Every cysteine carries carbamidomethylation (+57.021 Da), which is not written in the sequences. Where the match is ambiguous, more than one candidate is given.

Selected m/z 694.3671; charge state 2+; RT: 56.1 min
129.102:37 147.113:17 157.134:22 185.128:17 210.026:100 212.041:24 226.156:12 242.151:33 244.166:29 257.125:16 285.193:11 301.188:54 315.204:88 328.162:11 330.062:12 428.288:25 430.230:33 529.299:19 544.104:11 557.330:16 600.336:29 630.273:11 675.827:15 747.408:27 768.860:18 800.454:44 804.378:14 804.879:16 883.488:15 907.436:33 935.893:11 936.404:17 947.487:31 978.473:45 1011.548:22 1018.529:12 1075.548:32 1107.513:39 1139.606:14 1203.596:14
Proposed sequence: IAGAGAM(+15.99)GSVELPAK [0.98]
Modifications: oxidation on M7; Formula: C59H102N16O20S; Bonds covered: 10 of 14; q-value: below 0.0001; Residues whose order the peaks leave open: I1-A2, G8-V10, P13-A14
Peak annotations:
147.113	y1
315.204	y3
428.288	y4
557.330	y5
800.454	y8
947.487	y9
1018.529	y10
1075.548	y11
1203.596	y13
185.128	b2
242.151	b3
129.102	y1-H2O
883.488	y9-CH4SO
1011.548	y11-CH4SO
1139.606	y13-CH4SO
157.134	a2
257.125	internal-AGAG

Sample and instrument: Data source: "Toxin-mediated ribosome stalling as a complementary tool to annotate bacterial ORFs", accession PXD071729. This sample is of Mycobacterium tuberculosis H37Rv origin. The protein sample was treated with trypsin for digestion. Note that the instrument was Orbitrap Eclipse.